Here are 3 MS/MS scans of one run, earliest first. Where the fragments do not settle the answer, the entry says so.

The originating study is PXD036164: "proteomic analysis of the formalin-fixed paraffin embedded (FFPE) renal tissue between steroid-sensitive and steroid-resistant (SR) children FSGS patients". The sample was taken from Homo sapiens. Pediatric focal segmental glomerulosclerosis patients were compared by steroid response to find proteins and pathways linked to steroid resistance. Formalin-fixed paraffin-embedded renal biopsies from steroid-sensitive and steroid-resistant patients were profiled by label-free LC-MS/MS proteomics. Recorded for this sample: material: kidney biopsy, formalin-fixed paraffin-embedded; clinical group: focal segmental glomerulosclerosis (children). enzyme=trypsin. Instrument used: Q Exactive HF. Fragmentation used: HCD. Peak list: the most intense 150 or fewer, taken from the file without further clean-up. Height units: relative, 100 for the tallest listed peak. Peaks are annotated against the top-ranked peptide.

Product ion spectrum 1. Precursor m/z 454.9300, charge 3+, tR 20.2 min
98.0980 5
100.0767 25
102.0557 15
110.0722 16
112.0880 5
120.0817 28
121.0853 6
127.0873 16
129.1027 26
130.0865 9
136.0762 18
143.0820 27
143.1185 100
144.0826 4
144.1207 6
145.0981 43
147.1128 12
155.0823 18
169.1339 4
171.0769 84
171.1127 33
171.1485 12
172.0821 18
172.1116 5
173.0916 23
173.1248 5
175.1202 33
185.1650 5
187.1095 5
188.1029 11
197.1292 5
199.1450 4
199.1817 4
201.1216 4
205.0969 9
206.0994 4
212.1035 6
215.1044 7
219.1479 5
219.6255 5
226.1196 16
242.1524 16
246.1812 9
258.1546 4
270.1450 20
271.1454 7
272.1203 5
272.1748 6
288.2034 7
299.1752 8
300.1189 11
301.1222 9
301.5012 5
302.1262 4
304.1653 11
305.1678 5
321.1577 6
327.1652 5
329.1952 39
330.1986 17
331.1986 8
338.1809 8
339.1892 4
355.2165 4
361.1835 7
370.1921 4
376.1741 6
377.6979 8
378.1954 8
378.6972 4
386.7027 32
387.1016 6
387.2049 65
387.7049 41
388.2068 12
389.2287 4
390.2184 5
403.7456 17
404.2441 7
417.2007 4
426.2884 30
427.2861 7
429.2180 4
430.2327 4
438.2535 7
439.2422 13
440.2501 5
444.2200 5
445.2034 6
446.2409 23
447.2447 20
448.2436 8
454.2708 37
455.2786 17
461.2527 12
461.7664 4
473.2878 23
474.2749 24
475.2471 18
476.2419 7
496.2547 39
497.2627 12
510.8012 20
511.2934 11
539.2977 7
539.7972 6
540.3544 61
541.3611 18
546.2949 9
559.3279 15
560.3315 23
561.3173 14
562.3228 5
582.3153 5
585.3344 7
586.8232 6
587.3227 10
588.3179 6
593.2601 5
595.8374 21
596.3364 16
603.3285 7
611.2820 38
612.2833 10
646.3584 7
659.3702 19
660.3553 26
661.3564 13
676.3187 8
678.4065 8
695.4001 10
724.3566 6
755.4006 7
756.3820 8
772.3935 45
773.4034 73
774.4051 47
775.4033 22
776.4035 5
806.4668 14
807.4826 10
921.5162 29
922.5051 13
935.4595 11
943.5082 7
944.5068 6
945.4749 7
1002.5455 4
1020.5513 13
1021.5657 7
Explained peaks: 147.1128 y1, 246.1812 y2, 678.4065 y5, 806.4668 y7, 403.7456 y7++, 921.5162 y8, 461.2527 y8++, 1020.5513 y9, 560.3315 y10++, 595.8374 y11++, 646.3584 y12++, 173.0916 b2, 129.1027 y1-H2O, 130.0865 y1-NH3, 1002.5455 y9-H2O, 587.3227 y11-NH3++, 155.0823 b2-H2O, 226.1196 b3-H2O, 145.0981 a2, 102.0557 imm. E, 120.0817 imm. F, 121.0853 imm. F iso1, 404.2441 y7++ iso1, 596.3364 y11++ iso1
Likeliest peptide: ATAVVDGAFK[Dimethyl]EVK
Reliability: 85%
Not ruled out: none found
Modifications: dimethylation on K10
Chemical formula: C62H103N15O19
Share of listed intensity explained: 17%

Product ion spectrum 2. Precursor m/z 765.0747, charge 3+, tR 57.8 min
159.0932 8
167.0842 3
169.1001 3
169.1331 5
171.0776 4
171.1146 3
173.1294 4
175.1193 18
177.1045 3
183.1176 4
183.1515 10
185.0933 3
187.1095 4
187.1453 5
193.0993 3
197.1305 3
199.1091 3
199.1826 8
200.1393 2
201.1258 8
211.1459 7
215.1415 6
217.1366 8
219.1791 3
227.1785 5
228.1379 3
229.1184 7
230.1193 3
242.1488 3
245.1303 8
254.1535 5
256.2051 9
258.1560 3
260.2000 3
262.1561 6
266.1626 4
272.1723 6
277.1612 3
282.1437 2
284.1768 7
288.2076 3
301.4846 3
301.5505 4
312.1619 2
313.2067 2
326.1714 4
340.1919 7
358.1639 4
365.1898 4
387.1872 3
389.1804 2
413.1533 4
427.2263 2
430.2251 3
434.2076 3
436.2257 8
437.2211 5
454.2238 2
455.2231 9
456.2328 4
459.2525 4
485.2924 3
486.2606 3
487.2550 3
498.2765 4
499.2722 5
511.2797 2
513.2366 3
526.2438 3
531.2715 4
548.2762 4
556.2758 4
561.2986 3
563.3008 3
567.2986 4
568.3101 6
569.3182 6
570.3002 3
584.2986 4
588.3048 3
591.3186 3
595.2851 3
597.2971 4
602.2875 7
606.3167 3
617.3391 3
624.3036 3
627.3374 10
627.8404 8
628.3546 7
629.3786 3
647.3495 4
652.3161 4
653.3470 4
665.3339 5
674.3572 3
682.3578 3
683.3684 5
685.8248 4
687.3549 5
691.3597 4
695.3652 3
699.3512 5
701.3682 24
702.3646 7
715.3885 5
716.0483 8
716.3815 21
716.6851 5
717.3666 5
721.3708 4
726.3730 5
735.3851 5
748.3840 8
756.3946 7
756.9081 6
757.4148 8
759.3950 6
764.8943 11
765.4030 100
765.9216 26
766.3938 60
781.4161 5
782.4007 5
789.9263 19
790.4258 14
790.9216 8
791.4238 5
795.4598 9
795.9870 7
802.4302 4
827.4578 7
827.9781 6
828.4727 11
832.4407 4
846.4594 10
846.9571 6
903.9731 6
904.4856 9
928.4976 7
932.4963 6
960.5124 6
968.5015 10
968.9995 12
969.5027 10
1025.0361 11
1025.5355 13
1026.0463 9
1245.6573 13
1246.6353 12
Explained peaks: 284.1768 y2, 627.3374 y10++, 789.9263 y13++, 846.4594 y14++, 903.9731 y15++, 968.5015 y16++, 1025.0361 y17++, 716.0483 y18+++, 245.1303 b2, 487.2550 b4, 602.2875 b5, 756.3946 b13++, 266.1626 y2-H2O, 781.4161 y13-NH3++, 647.3495 b11-H2O++, 217.1366 a2, 759.3950 p-NH3+++, 159.0932 imm. W, 627.8404 y10++ iso1, 790.4258 y13++ iso1, 790.9216 y13++ iso2, 791.4238 y13++ iso3, 846.9571 y14++ iso1, 968.9995 y16++ iso1, 969.5027 y16++ iso2, 1025.5355 y17++ iso1, 1026.0463 y17++ iso2
Likeliest peptide: FPLEDIPLDEK[Methyl]EAAQWLHK
Reliability: 20%
Not ruled out: FPLEDIPLDE[Methyl]KEAAQWLHK (5%); FPLEDIPLDEKE[Methyl]AAQWLHK (5%)

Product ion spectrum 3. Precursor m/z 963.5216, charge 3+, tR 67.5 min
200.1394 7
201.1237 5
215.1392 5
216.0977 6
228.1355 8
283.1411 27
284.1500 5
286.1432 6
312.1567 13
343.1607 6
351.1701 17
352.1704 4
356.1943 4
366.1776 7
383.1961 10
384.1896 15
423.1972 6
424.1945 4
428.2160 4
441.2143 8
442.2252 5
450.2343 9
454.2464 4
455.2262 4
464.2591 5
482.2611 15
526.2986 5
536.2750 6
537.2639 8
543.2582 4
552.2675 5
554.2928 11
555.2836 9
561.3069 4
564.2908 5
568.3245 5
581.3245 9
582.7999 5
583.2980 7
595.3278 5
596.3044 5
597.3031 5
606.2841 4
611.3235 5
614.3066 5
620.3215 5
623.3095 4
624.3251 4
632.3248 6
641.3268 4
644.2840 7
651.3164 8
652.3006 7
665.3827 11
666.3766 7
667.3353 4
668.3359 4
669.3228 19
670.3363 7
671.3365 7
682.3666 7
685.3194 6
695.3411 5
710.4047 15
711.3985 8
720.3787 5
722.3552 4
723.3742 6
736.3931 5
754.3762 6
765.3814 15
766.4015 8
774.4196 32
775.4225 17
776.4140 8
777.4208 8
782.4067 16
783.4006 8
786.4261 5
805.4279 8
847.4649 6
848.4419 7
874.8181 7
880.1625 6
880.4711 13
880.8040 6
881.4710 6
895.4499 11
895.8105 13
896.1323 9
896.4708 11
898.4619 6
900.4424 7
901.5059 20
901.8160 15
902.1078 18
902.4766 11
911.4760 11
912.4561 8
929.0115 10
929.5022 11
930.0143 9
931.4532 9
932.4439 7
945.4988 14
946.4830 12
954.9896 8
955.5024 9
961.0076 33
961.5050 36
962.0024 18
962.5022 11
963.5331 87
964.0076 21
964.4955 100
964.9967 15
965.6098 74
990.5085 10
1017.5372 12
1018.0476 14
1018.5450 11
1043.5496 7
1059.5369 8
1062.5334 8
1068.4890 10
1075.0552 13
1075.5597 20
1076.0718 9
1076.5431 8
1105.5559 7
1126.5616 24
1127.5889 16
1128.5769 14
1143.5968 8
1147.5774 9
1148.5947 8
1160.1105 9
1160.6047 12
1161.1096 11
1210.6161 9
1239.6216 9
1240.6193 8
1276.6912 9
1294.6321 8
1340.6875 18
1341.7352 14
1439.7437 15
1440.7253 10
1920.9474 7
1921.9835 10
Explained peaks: 351.1701 y3, 450.2343 y4, 774.4196 y7, 911.4760 y8, 1126.5616 y10, 1239.6216 y11, 620.3215 y11++, 1340.6875 y12, 1439.7437 y13, 720.3787 y13++, 805.4279 y15++, 961.0076 y18++, 1017.5372 y19++, 1075.0552 y20++, 1160.1105 y22++, 1210.6161 y23++, 555.2836 y10-NH3++, 611.3235 y11-H2O++, 1276.6912 y12-CH4SO, 929.0115 y18-CH4SO++, 552.2675 b6-H2O, 723.3742 b8-NH3, 1147.5774 b12-NH3, 554.2928 internal PANTGL, 581.3245 internal PVDAVV, 352.1704 y3 iso1, 775.4225 y7 iso1, 961.5050 y18++ iso1, 962.0024 y18++ iso2, 962.5022 y18++ iso3, 1018.0476 y19++ iso1, 1018.5450 y19++ iso2, 1075.5597 y20++ iso1, 1160.6047 y22++ iso1, 1161.1096 y22++ iso2, 1240.6193 y11 iso1
Likeliest peptide: SVPANTGLDLPVDAVVTLSQHPNIVGM[Oxidation]K
Reliability: 90%
Not ruled out: none found
Modifications: oxidation on M27
Chemical formula: C126H210N34O41S
Share of listed intensity explained: 28%